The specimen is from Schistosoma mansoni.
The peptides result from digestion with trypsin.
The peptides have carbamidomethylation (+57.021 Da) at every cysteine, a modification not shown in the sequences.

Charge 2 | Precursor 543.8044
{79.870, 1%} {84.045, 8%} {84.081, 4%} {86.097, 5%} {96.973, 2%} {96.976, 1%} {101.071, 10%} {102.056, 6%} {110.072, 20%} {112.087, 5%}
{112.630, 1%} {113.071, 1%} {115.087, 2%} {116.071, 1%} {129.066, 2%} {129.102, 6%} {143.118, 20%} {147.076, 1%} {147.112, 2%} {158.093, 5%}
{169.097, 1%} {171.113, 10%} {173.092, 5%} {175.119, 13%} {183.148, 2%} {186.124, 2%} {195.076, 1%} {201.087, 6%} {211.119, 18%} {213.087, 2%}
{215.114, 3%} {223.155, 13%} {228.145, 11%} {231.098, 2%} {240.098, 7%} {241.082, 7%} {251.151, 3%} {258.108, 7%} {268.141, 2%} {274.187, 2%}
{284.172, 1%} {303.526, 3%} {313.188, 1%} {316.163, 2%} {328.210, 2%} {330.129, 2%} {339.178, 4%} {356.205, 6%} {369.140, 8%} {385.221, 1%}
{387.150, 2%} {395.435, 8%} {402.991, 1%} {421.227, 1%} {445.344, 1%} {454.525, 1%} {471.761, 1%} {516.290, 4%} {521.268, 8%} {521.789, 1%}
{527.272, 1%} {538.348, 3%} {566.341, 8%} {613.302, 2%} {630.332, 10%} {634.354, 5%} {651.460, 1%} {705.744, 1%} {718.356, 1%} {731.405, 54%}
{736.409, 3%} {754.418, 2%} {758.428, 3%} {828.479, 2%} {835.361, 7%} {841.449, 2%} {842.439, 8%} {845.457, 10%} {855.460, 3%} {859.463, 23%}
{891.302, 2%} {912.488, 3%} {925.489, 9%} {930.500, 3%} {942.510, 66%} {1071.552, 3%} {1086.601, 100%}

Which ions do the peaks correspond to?
175.119 (y1 +R), 521.268 (y5), 634.354 (y6 +I), 731.405 (y7 +P), 859.463 (y8 +Q), 228.145 (b2 +AR), 356.205 (b3 +Q), 566.341 (b5 +PI), 754.418 (b7 +TS), 912.488 (b9 +TG), 158.093 (y1-NH3), 215.114 (y2-NH3), 316.163 (y3-NH3), 841.449 (y8-H2O), 842.439 (y8-NH3), 421.227 (y8-H2O 2+), 211.119 (b2-NH3), 339.178 (b3-NH3), 736.409 (b7-H2O), 328.210 (a3), 538.348 (a5), 1086.601 (parent), 84.045 (immonium Q-NH3), 86.097 (immonium L/I), 101.071 (immonium Q), 112.087 (immonium R-NH3)

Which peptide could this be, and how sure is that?
ARQPITSTGR (0.99)
Probably mixed in: VAEEQEPSKNNQVR (3+, m/z 543.27): 171.113 (b2), 274.187 (y2), 516.290 (y4), 630.332 (y5), 758.428 (y6), 845.457 (y7), 942.510 (y8), 1071.552 (y9)